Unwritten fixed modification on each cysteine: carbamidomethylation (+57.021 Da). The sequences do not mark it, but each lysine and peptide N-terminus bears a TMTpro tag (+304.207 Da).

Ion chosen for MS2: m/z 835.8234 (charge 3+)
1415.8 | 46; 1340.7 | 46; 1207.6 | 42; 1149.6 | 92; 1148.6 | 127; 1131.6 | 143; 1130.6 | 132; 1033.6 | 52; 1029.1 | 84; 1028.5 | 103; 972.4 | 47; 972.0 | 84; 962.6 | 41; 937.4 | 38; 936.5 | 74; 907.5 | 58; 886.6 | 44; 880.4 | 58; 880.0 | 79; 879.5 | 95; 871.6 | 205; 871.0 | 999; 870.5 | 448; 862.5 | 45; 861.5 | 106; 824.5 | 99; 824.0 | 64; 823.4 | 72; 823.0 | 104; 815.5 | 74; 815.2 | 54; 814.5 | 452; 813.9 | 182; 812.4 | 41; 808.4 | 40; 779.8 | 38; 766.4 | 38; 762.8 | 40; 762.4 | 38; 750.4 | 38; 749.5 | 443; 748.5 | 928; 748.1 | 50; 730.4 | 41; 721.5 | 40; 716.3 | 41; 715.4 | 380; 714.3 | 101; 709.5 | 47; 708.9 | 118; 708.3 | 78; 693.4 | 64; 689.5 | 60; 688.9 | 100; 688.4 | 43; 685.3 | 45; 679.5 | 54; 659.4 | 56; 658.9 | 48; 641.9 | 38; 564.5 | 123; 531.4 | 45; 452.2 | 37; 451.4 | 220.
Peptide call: VAALGVAFDPAVQTLPEAK (99%)
PTMs: only the fixed ones
Elemental formula: C103[13C]14H191N23[15N]4O32
Calculated monoisotopic mass: 2504.4500 Da
Intensity explained: 45%
Order not fixed by the main ion series: V1-L4, G5-A7, P10-A11, P16-A18
Peak identities: 451.4 -> y1; 452.2 -> y1 13C; 658.9 -> b11²⁺; 659.4 -> b4; 679.5 -> y10²⁺; 708.9 -> b12²⁺; 730.4 -> y4-H2O; 748.5 -> y4; 749.5 -> y4 13C; 813.9 -> b14-H2O²⁺; 823.0 -> b14²⁺; 861.5 -> y5; 862.5 -> y5 13C; 870.5 -> b15-H2O²⁺; 879.5 -> b15²⁺; 886.6 -> b7; 962.6 -> y6; 972.0 -> y16-NH3²⁺ or y16-H2O²⁺; 1028.5 -> b18²⁺; 1033.6 -> b8; 1148.6 -> b9; 1149.6 -> b9 13C; 1415.8 -> b12

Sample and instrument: Derived from Streptomyces formicae. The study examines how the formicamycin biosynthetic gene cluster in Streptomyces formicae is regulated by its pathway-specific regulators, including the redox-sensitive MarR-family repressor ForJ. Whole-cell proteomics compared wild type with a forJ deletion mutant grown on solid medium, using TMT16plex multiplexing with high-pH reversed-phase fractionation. Sample details: material: whole-cell biomass; medium: SFM agar; time: 5 days growth. Proteolysis was carried out with trypsin. Recorded with CID fragmentation (instrument: Orbitrap Eclipse). Fragment masses are of low resolution, good to about 0.5 m/z.